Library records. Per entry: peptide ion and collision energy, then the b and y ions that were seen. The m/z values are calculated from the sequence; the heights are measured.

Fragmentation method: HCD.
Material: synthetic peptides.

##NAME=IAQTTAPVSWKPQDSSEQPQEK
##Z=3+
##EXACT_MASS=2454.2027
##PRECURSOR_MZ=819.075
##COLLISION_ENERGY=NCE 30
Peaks
147.113 : 12 y1
185.128 : 25 b2
276.155 : 6 y2
313.187 : 22 b3
315.166 : 7 y5^2
414.235 : 12 b4
501.267 : 66 y4
586.320 : 11 b6
629.325 : 7 y5
636.789 : 10 y11^2
700.836 : 9 y12^2
837.392 : 19 y14^2
849.428 : 14 b16^2
932.432 : 12 y8
935.453 : 100 y16^2
970.971 : 33 y17^2
1021.495 : 22 y18^2
1072.019 : 34 y19^2
1171.567 : 8 y21^2
1272.570 : 59 y11
1400.665 : 10 y12

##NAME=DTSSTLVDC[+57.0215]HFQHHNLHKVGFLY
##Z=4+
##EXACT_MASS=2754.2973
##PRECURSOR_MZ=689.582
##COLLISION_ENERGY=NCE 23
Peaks
182.081 : 4 y1
217.082 : 32 b2
295.165 : 3 y2
304.114 : 1 b3
391.146 : 1 b4
492.194 : 1 b5
545.806 : 1 y9^2
605.278 : 1 b6
614.335 : 3 y10^2
646.318 : 7 y15^3
682.865 : 2 y11^2
684.660 : 8 y16^3
704.346 : 1 b7
717.683 : 21 y17^3
726.419 : 1 y6
746.894 : 1 y12^2
755.378 : 23 y18^3
789.060 : 28 y19^3
818.071 : 37 y20^3
820.428 : 3 y13^2
847.081 : 100 y21^3
858.748 : 1 b22^3
863.477 : 2 y7
880.764 : 1 y22^3
888.958 : 2 y14^2
968.973 : 2 y15^2
976.561 : 1 y8
1026.486 : 7 y16^2
1076.021 : 4 y17^2
1090.604 : 1 y9
1132.563 : 2 y18^2
1183.087 : 1 y19^2

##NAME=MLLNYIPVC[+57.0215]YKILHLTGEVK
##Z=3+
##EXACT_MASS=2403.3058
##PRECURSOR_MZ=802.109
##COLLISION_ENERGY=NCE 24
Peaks
147.113 : 5 y1
245.132 : 67 b2
246.181 : 7 y2
358.216 : 18 b3
472.259 : 14 b4
635.322 : 16 b5
730.900 : 5 y12^2
748.406 : 7 b6
828.961 : 100 y14^2
885.503 : 42 y15^2
967.034 : 18 y16^2
1009.604 : 4 y9
1024.056 : 30 y17^2
1080.598 : 35 y18^2
1656.914 : 6 y14

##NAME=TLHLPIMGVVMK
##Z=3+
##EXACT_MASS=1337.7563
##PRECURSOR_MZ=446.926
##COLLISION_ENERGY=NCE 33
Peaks
147.113 : 53 y1
215.139 : 17 b2
278.153 : 81 y2
281.671 : 23 b5^2
332.680 : 4 y6^2
352.198 : 100 b3
377.222 : 50 y3
389.222 : 3 y7^2
465.282 : 95 b4
476.290 : 13 y4
533.312 : 100 y5
562.335 : 46 b5
664.352 : 74 y6
675.419 : 42 b6
777.436 : 5 y7
863.481 : 6 b8
874.489 : 5 y8

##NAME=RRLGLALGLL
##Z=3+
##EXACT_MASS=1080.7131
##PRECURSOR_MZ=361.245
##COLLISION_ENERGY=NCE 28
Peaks
132.102 : 28 y1
242.161 : 1 b4^2
245.186 : 2 y2
298.703 : 1 b5^2
334.222 : 7 b6^2
390.764 : 7 b7^2
419.275 : 100 b8^2
475.817 : 18 b9^2
596.399 : 1 b5
667.436 : 2 b6
837.542 : 16 b8

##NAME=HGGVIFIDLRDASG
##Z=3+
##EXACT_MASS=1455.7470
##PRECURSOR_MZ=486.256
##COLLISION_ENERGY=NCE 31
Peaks
163.071 : 21 y2
195.088 : 12 b2
252.109 : 9 b3
351.178 : 51 b4
464.262 : 95 b5
505.237 : 12 y5
611.330 : 73 b6
612.330 : 40 b11^2
618.321 : 53 y6
647.849 : 15 b12^2
691.365 : 7 b13^2
724.414 : 6 b7
733.348 : 100 y7
839.441 : 8 b8
846.432 : 24 y8